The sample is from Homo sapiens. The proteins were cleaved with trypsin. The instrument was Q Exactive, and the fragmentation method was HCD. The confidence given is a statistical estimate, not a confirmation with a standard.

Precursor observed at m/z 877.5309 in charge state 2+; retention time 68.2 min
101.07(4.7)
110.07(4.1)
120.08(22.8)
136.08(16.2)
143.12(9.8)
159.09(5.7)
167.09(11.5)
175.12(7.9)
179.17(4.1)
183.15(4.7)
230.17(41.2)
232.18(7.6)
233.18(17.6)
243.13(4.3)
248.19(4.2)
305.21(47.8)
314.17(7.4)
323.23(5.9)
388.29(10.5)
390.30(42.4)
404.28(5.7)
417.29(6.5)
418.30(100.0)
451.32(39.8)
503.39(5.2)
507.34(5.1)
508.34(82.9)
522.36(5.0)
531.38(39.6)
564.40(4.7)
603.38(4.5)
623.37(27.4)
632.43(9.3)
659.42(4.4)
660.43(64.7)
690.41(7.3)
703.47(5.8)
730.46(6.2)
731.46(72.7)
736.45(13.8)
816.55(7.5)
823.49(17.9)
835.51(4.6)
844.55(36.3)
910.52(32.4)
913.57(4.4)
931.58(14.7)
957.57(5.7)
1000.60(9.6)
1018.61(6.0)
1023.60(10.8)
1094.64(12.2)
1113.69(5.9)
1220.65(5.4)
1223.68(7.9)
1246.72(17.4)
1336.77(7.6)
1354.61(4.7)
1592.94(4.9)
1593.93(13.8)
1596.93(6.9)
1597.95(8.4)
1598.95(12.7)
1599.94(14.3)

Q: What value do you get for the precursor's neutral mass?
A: It is 1753.047 Da, since (m/z − 1.00728) × 2 gives that value.

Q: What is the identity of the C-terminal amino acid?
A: Lysine, symbol K.

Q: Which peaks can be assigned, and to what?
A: b1 at 418.30, y2 at 508.34, b4 at 731.46, b3 at 660.43, intact tag at 305.21, a1 at 390.30, y1 at 451.32, b2 at 531.38, b5 at 844.55, y6 at 910.52, y3 at 623.37, y5 at 823.49, b9 at 1246.72, b6 at 931.58, y4 at 736.45, y8 at 1094.64, y7 at 1023.60, b7-H2O at 1000.60, a3 at 632.43, y9 at 1223.68, y10 at 1336.77, a5 at 816.55, internal LEA at 314.17, b7 at 1018.61, b8-H2O at 1113.69, a4 at 703.47, a2 at 503.39, b6-H2O at 913.57, internal LE at 243.13

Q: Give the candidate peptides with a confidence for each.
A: [TMTpro]-LLEAISSLDGK[TMTpro]
Match probability: 99%